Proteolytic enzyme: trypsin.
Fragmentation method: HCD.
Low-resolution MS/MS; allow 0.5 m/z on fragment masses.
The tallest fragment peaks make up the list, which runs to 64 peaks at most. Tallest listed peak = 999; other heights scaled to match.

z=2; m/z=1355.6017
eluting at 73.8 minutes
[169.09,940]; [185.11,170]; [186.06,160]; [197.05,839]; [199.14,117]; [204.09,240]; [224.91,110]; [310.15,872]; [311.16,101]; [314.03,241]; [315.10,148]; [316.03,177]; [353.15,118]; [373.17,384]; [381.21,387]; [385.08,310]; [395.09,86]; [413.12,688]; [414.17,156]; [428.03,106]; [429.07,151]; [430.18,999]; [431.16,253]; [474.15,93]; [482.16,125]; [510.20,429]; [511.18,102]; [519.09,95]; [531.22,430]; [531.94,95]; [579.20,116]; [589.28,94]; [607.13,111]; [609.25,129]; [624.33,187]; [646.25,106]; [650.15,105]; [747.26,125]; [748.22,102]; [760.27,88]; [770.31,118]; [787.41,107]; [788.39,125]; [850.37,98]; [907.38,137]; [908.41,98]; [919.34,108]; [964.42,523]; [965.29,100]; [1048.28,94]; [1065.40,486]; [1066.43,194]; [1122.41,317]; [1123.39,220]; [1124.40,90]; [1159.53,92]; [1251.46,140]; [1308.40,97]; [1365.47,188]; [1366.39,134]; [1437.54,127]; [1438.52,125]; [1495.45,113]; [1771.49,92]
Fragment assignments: b3-NH3 314.03, y3 373.17, b4 430.18, b4 M+1 431.16, y4 474.15, y5 646.25, y6 747.26, y7 907.38, y7 M+1 908.41, y8 964.42, y8 M+1 965.29, y9 1065.40, y9 M+1 1066.43, y10 1122.41, y10 M+1 1123.39, y11 1251.46, y12 1365.47, y12 M+1 1366.39
Likeliest peptide: C[Carbamidomethyl]GLVPVLAENYENEGTGC[Carbamidomethyl]TD[Carbamidomethyl]TPEK - speculative / C[Carbamidomethyl]GLVPVLAENYENEGTGC[Carbamidomethyl]TDTPEK[Carbamidomethyl] - speculative / C[Carbamidomethyl]GLVPVLAENYENEGTGC[Carbamidomethyl]TDTPE[Carbamidomethyl]K - speculative
The fragments leave the site open.
Neutral mass: 2709.189 Da